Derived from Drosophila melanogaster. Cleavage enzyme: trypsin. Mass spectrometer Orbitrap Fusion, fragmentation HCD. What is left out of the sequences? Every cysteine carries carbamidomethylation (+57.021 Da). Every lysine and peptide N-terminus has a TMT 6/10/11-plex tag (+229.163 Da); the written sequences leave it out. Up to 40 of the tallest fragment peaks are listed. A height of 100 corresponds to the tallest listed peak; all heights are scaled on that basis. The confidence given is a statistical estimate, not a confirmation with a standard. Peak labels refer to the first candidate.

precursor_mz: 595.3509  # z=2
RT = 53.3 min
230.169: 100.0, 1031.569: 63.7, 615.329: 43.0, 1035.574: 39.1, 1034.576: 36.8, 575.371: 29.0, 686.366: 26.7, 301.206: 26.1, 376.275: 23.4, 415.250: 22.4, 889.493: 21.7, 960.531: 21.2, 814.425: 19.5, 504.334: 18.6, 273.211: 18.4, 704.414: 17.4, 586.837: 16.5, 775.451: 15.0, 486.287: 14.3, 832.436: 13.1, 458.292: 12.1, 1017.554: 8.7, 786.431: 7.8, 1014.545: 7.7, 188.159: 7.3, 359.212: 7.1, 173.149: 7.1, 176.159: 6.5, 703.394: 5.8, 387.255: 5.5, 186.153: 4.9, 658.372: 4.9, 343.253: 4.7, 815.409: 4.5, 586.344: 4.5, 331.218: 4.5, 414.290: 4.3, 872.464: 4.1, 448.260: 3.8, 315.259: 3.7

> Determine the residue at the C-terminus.
Lysine (K)

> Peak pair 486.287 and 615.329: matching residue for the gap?
Gap 129.042: glutamate (E), residue mass 129.043.

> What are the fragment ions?
376.275 [y1 +K], 504.334 [y2 +Q], 575.371 [y3 +A], 704.414 [y4 +E], 775.451 [y5 +A], 889.493 [y6 +N], 301.206 [b1 +A], 415.250 [b2 +N], 486.287 [b3 +A], 615.329 [b4 +E], 686.366 [b5 +A], 814.425 [b6 +Q], 872.464 [y6-NH3], 273.211 [a1], 387.255 [a2], 458.292 [a3], 658.372 [a5], 786.431 [a6], 586.344 [precursor-H2O++], 586.837 [precursor-NH3++], 230.169 [intact tag]

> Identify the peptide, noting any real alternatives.
ANAEAQK
How sure: 0.99

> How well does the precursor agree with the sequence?
m/z calculated: 595.3507. Resulting error: +0.3 ppm.

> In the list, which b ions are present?
b1, b2, b3, b4, b5 and b6.

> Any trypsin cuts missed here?
No.